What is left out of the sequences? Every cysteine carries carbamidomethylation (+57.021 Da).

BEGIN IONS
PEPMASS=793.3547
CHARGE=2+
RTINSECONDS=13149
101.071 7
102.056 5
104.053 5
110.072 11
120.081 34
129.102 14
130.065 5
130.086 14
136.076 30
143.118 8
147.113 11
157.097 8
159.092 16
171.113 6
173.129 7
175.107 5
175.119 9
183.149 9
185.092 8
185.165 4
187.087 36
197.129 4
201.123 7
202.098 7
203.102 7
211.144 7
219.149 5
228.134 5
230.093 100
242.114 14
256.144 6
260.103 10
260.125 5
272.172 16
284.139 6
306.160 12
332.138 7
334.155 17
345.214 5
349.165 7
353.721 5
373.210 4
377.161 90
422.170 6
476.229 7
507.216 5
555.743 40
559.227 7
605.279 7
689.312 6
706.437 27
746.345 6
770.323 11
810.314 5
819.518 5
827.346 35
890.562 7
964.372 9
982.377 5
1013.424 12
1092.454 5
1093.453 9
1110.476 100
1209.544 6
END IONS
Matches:
1) (carb)-WFVPWGPNHCDK | 0.99
Mods: carbamylation on the N-terminus; Calculated monoisotopic mass: 1584.6932 Da; Share of listed intensity explained: 63%; Bond coverage: 9 of 11; Protein match: Protein wntless homolog (WLS, Q5T9L3); Protein positions: 62-73; Species: Homo sapiens; Order taken from the database: P7-N8, C10-D11
Marked peaks: 147.113 is y1+, 422.170 is y3+, 559.227 is y4+, 770.323 is y6+, 827.346 is y7+, 1013.424 is y8+, 507.216 is y8++, 1110.476 is y9+, 555.743 is y9++, 1209.544 is y10+, 605.279 is y10++, 230.093 is b1+, 377.161 is b2+, 476.229 is b3+, 129.102 is y1-H2O+, 130.086 is y1-NH3+, 810.314 is y7-NH3+, 1093.453 is y9-NH3+, 202.098 is a1+, 349.165 is a2+, 197.129 is int(VP), 256.144 is int(PW-CO), 284.139 is int(PW), 689.312 is int(PWGPNH), 110.072 is H immonium, 120.081 is F immonium, 159.092 is W immonium

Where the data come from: This one is from Homo sapiens. Experimental condition: material: cell line; strain: KURAMOCHI. Enzyme: trypsin. Fragmentation was done with HCD.